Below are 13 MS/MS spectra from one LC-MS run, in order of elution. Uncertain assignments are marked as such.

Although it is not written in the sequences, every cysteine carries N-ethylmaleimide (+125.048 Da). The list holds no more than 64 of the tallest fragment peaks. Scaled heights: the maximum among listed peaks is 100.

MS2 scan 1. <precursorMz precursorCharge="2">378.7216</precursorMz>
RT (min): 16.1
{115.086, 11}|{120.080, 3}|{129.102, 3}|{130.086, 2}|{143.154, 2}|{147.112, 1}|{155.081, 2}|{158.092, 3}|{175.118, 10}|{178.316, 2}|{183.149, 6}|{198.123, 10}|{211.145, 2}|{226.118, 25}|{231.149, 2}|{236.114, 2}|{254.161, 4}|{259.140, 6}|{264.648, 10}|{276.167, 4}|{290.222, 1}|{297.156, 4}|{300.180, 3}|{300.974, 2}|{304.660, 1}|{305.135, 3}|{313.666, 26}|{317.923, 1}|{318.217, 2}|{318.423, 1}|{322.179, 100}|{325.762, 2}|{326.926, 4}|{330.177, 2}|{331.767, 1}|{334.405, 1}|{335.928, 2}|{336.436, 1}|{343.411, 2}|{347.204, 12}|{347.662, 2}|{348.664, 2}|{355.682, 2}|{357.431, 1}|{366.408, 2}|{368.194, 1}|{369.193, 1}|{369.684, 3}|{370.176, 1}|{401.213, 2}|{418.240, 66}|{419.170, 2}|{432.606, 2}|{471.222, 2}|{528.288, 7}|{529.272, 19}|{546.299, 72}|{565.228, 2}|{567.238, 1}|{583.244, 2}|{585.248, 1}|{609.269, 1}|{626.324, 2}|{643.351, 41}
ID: IPQAATR
P(correct): 98%
Could also be: n/a
Chemical formula: C32H57N11O10; Precursor error: -0.4 ppm; Share of listed intensity explained: 83%; Measured neutral mass: 755.429 Da
Annotation:
mz,ion
158.092,y1-NH3
175.118,y1
183.149,a2
198.123,PQ-CO internal
211.145,b2
226.118,PQ internal
259.140,y2-NH3
264.648,y5-H2O^2
276.167,y2
297.156,PQA internal
313.666,y6-NH3^2
322.179,y6^2
330.177,y3-NH3
347.204,y3
368.194,PQAA internal
401.213,y4-NH3
418.240,y4
528.288,y5-H2O
529.272,y5-NH3
546.299,y5
626.324,y6-NH3
643.351,y6

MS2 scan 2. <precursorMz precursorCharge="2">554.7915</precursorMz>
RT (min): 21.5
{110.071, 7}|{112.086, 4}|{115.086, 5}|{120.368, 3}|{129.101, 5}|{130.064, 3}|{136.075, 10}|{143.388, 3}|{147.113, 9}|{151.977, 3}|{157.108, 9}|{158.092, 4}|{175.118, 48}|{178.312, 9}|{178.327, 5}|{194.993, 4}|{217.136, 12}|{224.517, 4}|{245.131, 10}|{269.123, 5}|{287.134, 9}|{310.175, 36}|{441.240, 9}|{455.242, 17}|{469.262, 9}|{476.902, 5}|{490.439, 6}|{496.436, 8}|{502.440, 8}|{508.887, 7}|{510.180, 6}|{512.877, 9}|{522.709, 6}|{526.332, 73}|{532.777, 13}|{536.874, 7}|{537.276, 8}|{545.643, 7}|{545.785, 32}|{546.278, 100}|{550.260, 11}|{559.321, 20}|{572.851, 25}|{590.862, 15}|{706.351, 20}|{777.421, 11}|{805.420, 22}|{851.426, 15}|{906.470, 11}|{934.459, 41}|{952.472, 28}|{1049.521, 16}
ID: RTYEGVVER
P(correct): 90%
Could also be: n/a
Chemical formula: C47H77N15O16; Precursor error: +1.1 ppm; Share of listed intensity explained: 51%; Measured neutral mass: 1107.568 Da
Annotation:
mz,ion
112.086,Imm-R-NH3
136.075,Imm-Y
157.108,y1-H2O
158.092,y1-NH3
175.118,y1
287.134,y2-NH3
545.785,parent-H2O^2
546.278,parent-NH3^2
550.260,b4
559.321,y5
706.351,b6
777.421,a7
805.420,b7
851.426,y7
906.470,a8
934.459,b8
952.472,y8

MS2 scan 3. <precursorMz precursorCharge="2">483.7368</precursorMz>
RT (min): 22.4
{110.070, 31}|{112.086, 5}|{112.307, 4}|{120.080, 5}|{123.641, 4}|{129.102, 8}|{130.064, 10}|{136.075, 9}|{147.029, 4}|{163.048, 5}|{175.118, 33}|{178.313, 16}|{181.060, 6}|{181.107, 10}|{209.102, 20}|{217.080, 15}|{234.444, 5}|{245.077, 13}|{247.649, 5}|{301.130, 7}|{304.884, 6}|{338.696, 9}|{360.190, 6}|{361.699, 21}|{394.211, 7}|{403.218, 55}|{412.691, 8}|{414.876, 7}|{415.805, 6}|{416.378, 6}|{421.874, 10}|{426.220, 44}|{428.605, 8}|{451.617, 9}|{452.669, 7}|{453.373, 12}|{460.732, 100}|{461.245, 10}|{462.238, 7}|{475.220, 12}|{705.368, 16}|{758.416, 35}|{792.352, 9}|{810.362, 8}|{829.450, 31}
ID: no confident match
Measured neutral mass: 965.459 Da

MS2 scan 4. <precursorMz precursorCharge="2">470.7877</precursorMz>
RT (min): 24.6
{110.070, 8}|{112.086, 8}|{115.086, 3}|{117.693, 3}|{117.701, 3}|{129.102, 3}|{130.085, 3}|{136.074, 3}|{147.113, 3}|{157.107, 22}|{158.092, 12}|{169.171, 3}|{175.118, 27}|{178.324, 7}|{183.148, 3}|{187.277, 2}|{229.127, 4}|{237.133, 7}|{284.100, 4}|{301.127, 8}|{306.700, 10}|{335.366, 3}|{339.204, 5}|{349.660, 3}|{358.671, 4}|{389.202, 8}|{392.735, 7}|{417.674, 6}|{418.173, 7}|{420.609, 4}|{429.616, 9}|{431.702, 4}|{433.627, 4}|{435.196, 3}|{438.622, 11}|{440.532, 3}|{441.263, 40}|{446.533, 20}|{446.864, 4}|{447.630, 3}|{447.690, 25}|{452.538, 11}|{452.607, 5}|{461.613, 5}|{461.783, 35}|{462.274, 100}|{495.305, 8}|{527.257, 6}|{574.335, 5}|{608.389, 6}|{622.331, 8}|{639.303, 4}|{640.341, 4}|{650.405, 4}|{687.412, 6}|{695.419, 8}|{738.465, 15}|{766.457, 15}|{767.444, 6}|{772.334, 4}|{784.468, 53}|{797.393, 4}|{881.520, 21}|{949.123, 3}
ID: RPLQLSAR
P(correct): 98%
Could also be: n/a
Chemical formula: C40H73N15O11; Precursor error: -0.6 ppm; Share of listed intensity explained: 53%; Measured neutral mass: 939.561 Da
Annotation:
mz,ion
112.086,Imm-R-NH3
157.107,y1-H2O
158.092,y1-NH3
175.118,y1
229.127,y2-NH3
237.133,b2-NH3
339.204,b6-H2O^2
392.735,y7^2
461.783,parent-H2O^2
462.274,parent-NH3^2
495.305,b4
574.335,y5
608.389,b5
687.412,y6
695.419,b6
738.465,a7
766.457,b7
767.444,y7-NH3
784.468,y7

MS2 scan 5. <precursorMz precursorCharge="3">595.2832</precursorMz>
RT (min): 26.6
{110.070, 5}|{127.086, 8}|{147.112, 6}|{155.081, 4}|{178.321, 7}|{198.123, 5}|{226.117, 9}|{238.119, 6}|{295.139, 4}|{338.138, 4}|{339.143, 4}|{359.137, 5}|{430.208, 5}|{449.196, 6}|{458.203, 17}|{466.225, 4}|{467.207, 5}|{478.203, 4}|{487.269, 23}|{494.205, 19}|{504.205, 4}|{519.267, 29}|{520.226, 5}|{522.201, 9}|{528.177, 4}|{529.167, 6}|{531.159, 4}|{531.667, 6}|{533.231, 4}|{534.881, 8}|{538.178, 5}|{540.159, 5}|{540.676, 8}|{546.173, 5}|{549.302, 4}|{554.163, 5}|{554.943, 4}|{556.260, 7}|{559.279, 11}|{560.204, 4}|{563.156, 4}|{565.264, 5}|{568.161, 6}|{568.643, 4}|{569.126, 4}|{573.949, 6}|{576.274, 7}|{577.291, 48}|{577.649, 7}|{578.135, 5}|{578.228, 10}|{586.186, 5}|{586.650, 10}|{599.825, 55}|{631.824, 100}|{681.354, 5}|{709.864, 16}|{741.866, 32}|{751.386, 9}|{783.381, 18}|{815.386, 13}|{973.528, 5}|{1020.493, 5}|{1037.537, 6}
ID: GPM(+15.99)GYPQPGPGGM(+15.99)PRPR
P(correct): 90%
Could also be: n/a
Chemical formula: C76H118N24O22S2; Precursor error: -0.9 ppm; Share of listed intensity explained: 58%; Measured neutral mass: 1782.828 Da
Annotation:
mz,ion
127.086,a2
155.081,b2
238.119,b3-CH4SO
295.139,b4-CH4SO
359.137,b4
458.203,b5-CH4SO
487.269,y10-CH4SO^2
494.205,a5
519.267,y10^2
522.201,b5
573.949,parent-CH4SO^3
576.274,y16^3
599.825,y12-CH4SO^2
631.824,y12^2
709.864,y14-CH4SO^2
741.866,y14^2
783.381,y15-CH4SO^2
815.386,y15^2
973.528,y10-CH4SO
1020.493,y10-NH3
1037.537,y10

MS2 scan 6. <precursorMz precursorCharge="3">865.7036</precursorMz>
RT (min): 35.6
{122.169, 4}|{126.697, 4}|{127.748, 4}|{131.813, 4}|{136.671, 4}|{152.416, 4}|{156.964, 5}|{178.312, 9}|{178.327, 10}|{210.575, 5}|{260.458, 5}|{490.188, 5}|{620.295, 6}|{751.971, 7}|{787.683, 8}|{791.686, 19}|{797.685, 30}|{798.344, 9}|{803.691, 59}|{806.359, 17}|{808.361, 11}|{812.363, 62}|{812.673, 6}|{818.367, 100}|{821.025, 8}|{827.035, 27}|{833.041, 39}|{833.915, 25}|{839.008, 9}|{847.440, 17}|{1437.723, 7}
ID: no confident match
Measured neutral mass: 2594.089 Da

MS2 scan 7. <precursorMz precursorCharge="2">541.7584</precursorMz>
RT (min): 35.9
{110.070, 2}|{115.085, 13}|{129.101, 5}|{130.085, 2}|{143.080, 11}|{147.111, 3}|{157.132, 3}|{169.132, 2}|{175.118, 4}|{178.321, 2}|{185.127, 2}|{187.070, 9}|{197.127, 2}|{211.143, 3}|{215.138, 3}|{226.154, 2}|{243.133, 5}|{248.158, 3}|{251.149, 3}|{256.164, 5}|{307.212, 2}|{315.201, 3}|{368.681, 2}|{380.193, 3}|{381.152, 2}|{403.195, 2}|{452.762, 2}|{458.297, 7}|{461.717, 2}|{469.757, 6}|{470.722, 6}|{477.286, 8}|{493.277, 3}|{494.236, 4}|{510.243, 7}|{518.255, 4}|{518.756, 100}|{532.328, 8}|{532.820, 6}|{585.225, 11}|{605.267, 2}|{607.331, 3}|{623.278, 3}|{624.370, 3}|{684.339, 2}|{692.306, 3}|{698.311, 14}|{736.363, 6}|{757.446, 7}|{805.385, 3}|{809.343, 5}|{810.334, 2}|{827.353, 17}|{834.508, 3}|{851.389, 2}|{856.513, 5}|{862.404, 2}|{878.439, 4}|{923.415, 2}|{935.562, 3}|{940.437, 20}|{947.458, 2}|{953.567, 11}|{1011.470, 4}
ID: no reliable match
Measured neutral mass: 1081.502 Da
Seems to contain ions of: KPVGEIPLTK (2+, m/z 541.33): y1 147.111, b2 226.154, y2 248.158, y4 458.297, b6 624.370, y7 757.446, b8 834.508, y8 856.513, b9 935.562, y9 953.567

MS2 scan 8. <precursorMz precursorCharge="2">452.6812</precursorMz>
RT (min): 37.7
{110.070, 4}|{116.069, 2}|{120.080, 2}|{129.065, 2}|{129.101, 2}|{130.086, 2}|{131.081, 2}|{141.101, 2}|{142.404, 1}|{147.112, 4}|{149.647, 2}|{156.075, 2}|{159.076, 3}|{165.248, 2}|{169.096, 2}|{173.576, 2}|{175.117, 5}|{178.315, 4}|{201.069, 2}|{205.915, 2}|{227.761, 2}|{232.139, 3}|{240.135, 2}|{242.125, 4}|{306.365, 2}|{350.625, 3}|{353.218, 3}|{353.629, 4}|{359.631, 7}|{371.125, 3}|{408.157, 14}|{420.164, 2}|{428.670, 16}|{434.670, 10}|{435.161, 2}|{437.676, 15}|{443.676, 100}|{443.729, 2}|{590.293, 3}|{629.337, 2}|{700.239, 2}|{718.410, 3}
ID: unidentified
Measured neutral mass: 903.348 Da

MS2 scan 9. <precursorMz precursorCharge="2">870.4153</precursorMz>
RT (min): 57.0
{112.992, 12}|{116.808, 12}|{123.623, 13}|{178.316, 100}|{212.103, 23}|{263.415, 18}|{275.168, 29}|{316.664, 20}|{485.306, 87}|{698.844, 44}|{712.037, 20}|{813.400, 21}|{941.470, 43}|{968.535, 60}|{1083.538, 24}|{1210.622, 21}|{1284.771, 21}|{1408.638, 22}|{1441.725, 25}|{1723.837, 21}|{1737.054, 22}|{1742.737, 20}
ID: NPSNGETVCEVPIAGK
P(correct): 90%
Could also be: n/a
Chemical formula: C73H118N20O27S; Precursor error: -2.0 ppm; Share of listed intensity explained: 34%; Measured neutral mass: 1738.816 Da
Annotation:
mz,ion
212.103,b2
275.168,y3
485.306,y5
813.400,y15^2
941.470,y8
1441.725,y13

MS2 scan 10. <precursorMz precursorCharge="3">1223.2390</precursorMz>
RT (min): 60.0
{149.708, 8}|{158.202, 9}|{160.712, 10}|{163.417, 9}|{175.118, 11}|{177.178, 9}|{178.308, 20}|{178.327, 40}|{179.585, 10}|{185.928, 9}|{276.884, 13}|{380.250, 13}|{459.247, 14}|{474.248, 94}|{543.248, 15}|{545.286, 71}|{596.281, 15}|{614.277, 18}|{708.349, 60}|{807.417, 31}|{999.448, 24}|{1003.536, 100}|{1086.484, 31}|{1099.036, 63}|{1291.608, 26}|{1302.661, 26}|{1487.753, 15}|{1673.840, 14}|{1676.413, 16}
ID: SQAGQAAADAQSPSSGGPPSLEGEGGAGNQPVVYAPAMR
P(correct): 90%
Could also be: n/a
Chemical formula: C152H239N47O57S; Precursor error: -0.5 ppm; Share of listed intensity explained: 73%; Measured neutral mass: 3666.695 Da
Annotation:
mz,ion
175.118,y1
474.248,y4
543.248,b6
545.286,y5
596.281,b7-H2O
708.349,y6
807.417,y7
999.448,b11
1003.536,y9
1086.484,b12
1099.036,y22^2
1291.608,y27^2
1302.661,y12
1487.753,y15

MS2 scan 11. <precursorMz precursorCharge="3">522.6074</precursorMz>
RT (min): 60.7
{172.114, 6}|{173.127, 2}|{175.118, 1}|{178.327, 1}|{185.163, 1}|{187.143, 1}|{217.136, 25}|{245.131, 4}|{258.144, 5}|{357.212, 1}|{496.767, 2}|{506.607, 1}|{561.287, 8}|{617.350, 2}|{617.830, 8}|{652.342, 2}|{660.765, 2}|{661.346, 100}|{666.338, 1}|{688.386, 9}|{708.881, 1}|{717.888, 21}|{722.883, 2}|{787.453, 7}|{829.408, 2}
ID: MISIEQLEQYRR
P(correct): 99%
Could also be: n/a
Chemical formula: C67H112N20O21S; Precursor error: -1.8 ppm; Share of listed intensity explained: 80%; Measured neutral mass: 1564.800 Da
Annotation:
mz,ion
175.118,y1
217.136,a2
245.131,b2
496.767,y7^2
561.287,y8^2
617.830,y9^2
652.342,y10-H2O^2
661.346,y10^2
708.881,y11-H2O^2
717.888,y11^2
Likely interfering peptide: SGLVADIEIK (2+, m/z 522.80): b3 258.144, b4 357.212, y5 617.350, y6 688.386, y7 787.453

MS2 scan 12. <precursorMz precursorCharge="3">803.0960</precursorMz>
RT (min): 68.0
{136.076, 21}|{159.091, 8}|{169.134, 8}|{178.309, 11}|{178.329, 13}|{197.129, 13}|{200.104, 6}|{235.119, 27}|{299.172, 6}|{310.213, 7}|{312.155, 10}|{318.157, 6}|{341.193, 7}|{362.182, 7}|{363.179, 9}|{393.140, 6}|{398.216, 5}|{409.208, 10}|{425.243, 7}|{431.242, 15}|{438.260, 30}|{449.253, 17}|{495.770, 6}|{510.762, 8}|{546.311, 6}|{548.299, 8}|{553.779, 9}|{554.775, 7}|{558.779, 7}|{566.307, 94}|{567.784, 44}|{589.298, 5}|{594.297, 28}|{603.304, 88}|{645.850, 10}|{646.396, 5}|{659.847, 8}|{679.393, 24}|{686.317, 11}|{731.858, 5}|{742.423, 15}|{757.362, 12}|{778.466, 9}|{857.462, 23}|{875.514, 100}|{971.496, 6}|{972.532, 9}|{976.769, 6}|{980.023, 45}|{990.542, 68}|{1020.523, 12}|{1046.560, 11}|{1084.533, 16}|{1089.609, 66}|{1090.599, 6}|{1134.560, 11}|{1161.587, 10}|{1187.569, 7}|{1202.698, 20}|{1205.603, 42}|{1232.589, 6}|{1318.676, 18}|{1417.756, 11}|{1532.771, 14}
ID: no peptide assigned
Measured neutral mass: 2406.266 Da

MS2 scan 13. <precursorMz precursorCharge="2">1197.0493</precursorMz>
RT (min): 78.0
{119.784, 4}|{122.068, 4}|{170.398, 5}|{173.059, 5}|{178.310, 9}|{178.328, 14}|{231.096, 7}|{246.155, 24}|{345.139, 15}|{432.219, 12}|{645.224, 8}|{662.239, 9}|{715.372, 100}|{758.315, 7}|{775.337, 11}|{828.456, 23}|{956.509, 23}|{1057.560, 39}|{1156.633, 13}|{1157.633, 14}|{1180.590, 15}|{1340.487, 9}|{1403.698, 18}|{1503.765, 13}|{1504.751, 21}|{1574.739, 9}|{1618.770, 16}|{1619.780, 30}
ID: not identified
Measured neutral mass: 2392.084 Da

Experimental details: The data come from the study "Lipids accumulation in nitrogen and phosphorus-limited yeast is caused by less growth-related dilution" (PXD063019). Species in the dataset: Yarrowia lipolytica and Rhodotorula toruloides. Conditions of this sample: strain: IFO0880; material: cells; method: label-free data-dependent acquisition, Orbitrap Fusion Lumos. Proteins were subjected to digestion with trypsin. For these spectra the fragmentation method was HCD.